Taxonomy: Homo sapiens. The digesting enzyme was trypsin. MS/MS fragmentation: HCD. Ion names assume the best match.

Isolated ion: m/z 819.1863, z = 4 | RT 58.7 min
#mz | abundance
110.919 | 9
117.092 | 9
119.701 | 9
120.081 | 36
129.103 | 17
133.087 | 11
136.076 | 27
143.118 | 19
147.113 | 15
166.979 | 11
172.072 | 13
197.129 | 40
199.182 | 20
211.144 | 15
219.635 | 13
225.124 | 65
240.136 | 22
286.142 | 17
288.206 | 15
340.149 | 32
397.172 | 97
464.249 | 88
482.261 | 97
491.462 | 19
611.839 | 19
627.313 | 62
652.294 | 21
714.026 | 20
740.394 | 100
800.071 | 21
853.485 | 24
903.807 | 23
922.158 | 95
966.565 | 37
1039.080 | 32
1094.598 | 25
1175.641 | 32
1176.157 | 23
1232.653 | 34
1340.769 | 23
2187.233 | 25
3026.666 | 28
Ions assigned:
464.249,y4
627.313,y5
740.394,y6
853.485,y7
966.565,y8
1340.769,y11
1175.641,y19^2
1232.653,y20^2
922.158,y24^3
225.124,b2
340.149,b3
397.172,b4
197.129,a2
286.142,internal IDG
120.081,immonium F
136.076,immonium Y
Candidates, best first:
1) (-17.03)-QIDGIGSGVNFQLNNQHKFNILILYSTTR [probable, 90%]
Mods: cyclisation to pyroglutamate on the N-terminus | Molecular formula: C147H229N41O44 | Monoisotopic mass: 3272.6942 Da | Precursor mass error: +6.7 ppm | Bonds covered: 12 of 28 | Protein match: F-box only protein 4 (FBXO4, Q9UKT5) | Species: Homo sapiens | Precursor neutral mass: 3272.716 Da | Residues the ladder does not order: Q1-I2, G6-V9, F11-K18, F19-I21, S26-R29